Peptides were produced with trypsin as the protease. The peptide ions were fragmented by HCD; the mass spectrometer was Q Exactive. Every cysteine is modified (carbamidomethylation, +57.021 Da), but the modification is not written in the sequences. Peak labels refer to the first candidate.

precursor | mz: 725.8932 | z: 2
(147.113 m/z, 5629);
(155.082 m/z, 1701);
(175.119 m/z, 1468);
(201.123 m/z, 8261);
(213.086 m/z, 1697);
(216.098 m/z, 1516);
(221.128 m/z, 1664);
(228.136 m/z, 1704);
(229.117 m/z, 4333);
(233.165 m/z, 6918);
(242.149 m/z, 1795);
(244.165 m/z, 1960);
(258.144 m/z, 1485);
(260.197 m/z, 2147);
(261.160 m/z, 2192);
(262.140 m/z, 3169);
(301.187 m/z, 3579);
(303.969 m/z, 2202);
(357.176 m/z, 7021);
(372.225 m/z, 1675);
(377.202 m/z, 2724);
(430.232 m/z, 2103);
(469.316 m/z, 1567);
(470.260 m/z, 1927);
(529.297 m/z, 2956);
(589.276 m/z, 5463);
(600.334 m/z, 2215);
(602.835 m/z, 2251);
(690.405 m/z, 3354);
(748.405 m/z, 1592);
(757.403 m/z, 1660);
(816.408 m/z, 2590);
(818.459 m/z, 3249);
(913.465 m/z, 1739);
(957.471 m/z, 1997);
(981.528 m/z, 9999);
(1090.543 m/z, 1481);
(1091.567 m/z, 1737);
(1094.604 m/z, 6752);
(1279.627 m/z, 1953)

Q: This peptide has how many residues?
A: Peptide length = 12 residues.

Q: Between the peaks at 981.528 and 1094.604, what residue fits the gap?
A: That is a gap of 113.076, so it matches leucine or isoleucine (L/I) (residue mass 113.084).

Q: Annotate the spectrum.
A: 147.113 (y(1) +K); 260.197 (y(2) +L); 690.405 (y(6)); 818.459 (y(7) +Q); 981.528 (y(8) +Y); 1094.604 (y(9) +L); 229.117 (b(2) +DL); 357.176 (b(3) +Q); 470.260 (b(4) +L); 602.835 (y(10)-H2O++); 201.123 (a(2)); 242.149 (int(LQ)); 430.232 (int(QTSL))

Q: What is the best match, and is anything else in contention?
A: {"DLQLYQTSLELK": 0.99}

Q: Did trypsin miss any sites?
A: No missed cleavages.

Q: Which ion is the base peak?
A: Ion y(8) is the peak at m/z 981.528: the last 8 residues (YQTSLELK), charge 1+.